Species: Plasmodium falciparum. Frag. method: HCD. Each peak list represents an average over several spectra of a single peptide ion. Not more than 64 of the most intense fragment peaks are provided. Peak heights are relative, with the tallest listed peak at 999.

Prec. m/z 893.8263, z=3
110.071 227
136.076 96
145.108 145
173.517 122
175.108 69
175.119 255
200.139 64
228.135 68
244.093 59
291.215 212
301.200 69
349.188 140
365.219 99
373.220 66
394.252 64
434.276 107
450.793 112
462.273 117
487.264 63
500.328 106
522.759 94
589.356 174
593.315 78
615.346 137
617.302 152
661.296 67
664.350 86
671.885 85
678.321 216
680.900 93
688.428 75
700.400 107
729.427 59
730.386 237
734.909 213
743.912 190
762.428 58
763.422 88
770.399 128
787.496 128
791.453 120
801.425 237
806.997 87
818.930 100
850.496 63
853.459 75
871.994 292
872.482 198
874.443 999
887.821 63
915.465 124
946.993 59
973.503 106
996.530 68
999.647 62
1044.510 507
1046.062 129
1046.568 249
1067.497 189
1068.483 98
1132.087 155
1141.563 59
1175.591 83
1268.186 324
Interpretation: [iTRAQ4plex]-K[iTRAQ4plex]GDVVIVLTGWRPGSGFTNTMR
Match confidence: high
PTMs: an iTRAQ 4-plex tag on the N-terminus and an iTRAQ 4-plex tag on K1
Calculated monoisotopic mass: 2678.4570 Da
Share of listed intensity explained: 24%
Backbone bonds with an ion: 8 of 21
Assigned peaks:
- tag ion, 145.108
- y1, 175.119
- b5++, 394.252
- b6++, 450.793
- b7++, 500.328
- b3, 589.356
- b4, 688.428
- b5, 787.496
- b12++, 806.997
- precursor-H2O+++, 887.821
- y17++, 946.993
- y18++, 996.530
- b7, 999.647
- y19++, 1046.062
- y19++ M+1, 1046.568
- y10, 1067.497
- y10 M+1, 1068.483
- y21++, 1132.087